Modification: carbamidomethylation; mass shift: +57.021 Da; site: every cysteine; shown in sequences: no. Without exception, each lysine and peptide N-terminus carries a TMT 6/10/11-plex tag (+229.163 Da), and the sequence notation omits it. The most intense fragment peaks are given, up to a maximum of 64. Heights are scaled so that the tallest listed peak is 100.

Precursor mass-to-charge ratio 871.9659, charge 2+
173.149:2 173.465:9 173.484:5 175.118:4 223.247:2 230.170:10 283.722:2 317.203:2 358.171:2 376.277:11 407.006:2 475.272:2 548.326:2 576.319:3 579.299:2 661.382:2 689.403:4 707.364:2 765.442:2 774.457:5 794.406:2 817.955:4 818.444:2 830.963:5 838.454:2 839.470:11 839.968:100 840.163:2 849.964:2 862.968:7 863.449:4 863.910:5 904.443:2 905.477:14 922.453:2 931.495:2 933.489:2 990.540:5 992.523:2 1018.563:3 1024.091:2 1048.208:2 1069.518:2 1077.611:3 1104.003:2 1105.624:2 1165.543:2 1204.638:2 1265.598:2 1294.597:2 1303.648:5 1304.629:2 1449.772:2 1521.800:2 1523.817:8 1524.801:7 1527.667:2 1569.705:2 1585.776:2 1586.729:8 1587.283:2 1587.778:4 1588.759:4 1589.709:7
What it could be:
1. SGTTLTDLSM(+15.99)DK (prob. 0.99)
Molecular formula: C67[13C]8H129N15[15N]2O27S
Precursor mass error: -0.1 ppm
Matched intensity: 52%
Bonds covered: 7 of 11
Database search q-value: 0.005
Source protein: Pherophorin domain-containing protein (CHLRE_24g755997v5, A0A2K3CN56)
Residues: 604-615
Organism: Chlamydomonas reinhardtii
Order not fixed by the main ion series: G2-T3, T6-D7, S9-D11
Peak annotations: 230.170: whole tag | 317.203: b1 | 376.277: y1 | 475.272: b3 | 548.326: a4 | 576.319: b4 | 689.403: b5 | 707.364: y4-H2O | 774.457: y5-CH4SO | 838.454: y5 | 839.968: prec-CH4SO²⁺ | 862.968: prec-H2O²⁺ | 863.449: prec-NH3²⁺ | 905.477: b7 | 1018.563: b8
Probably mixed in: GYEQQSFWNAER (2+, m/z 872.42): 175.118: y1 | 579.299: b3 | 922.453: b6 | 1069.518: b7 | 1165.543: y9

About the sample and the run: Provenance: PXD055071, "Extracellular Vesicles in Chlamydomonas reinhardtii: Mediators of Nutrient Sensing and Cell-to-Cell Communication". The sample material stems from Chlamydomonas reinhardtii. Sample details: material: extracellular vesicles from culture medium. The digest was prepared with trypsin. The instrument in this experiment was Orbitrap Fusion; ions were fragmented by HCD.